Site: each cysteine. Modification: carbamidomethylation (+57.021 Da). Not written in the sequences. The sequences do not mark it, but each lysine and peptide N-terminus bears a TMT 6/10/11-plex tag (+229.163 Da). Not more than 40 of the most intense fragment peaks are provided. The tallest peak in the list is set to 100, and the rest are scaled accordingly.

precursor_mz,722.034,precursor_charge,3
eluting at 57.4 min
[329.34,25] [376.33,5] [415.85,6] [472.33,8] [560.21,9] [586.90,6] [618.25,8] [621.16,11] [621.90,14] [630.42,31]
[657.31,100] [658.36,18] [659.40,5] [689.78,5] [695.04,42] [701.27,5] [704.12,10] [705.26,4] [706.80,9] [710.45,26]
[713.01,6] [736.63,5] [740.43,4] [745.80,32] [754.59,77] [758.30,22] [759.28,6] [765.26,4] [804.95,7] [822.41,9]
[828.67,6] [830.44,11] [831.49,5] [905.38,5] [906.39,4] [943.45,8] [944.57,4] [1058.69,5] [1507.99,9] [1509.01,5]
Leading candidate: SVSDVLLDNSFTPPCQR (99%)
Modified residues: only the fixed ones; Molecular formula: C90[13C]4H151N24[15N]O31S; Calculated monoisotopic mass: 2163.0833 Da; Intensity explained: 79%; Backbone bonds with an ion: 9 of 16; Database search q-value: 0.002; Observed mass: 2163.080 Da; Order taken from the database: S1-D4, V5-L6, P14-R17
Ion assignments:
[329.34,25] [y5++] [376.33,5] [?] [415.85,6] [b6++] [472.33,8] [b7++] [560.21,9] [y4] [586.90,6] [b9++] [618.25,8] [b4] [621.16,11] [b10-H2O++] [621.90,14] [?] [630.42,31] [b10++]
[657.31,100] [y5] [658.36,18] [y5 13C] [659.40,5] [?] [689.78,5] [?] [695.04,42] [b11-H2O++] [701.27,5] [?] [704.12,10] [b11++] [705.26,4] [?] [706.80,9] [?] [710.45,26] [?]
[713.01,6] [?] [736.63,5] [?] [740.43,4] [y6-H2O] [745.80,32] [b12-H2O++] [754.59,77] [b12++] [758.30,22] [y6] [759.28,6] [y6 13C] [765.26,4] [?] [804.95,7] [?] [822.41,9] [y14-H2O++]
[828.67,6] [?] [830.44,11] [b6] [831.49,5] [?] [905.38,5] [y7] [906.39,4] [?] [943.45,8] [b7] [944.57,4] [b7 13C] [1058.69,5] [b8] [1507.99,9] [?] [1509.01,5] [?]

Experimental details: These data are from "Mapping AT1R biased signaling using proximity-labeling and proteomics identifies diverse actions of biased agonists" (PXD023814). Sample species: Homo sapiens. Protein digestion was performed with trypsin. Peptide fragmentation: CID. Fragment m/z values are accurate only to about 0.5.